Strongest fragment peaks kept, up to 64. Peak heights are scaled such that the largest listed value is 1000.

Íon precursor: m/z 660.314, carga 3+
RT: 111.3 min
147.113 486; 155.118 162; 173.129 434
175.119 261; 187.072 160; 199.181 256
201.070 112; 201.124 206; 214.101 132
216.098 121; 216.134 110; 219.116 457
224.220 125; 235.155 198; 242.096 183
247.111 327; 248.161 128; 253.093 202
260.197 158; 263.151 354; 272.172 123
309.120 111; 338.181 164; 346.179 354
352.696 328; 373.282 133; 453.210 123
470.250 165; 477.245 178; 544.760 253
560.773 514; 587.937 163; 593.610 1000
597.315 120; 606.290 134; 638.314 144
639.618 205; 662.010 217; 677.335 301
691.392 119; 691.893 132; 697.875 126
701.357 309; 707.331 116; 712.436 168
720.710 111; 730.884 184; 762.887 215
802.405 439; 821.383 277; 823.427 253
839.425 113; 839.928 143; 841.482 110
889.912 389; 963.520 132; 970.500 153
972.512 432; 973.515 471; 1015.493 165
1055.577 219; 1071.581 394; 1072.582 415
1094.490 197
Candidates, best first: {"TVHDLSC[Nethylmaleimide]QFGNKEFTK": 0.99}
Mods: N-ethylmaleimide on C7 | Molecular formula: C87H131N23O28S | Monoisotopic mass: 1977.9255 Da | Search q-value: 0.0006 | Organism: Drosophila melanogaster | Observed mass: 1977.920 Da
Annotation: y1 +K at 147.11; y2 +T at 248.16; y7 at 823.43; y8 +F at 970.50; y11²⁺ +SC[Nethylmaleimide]Q at 707.33; y13²⁺ +DL at 821.38; y14²⁺ +H at 889.91; y14³⁺ at 593.61; b2 +TV at 201.12; b3 +H at 338.18; b4 +D at 453.21; y8-NH3²⁺ at 477.25; a2 at 173.13

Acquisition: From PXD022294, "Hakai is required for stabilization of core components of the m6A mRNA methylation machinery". organism=Drosophila melanogaster. Conditions of this sample: strain: S2R+; material: cells; genotype: control knockdown (lacZ dsRNA). Proteins were digested with trypsin. The instrument was Q Exactive Plus, and the fragmentation method was HCD.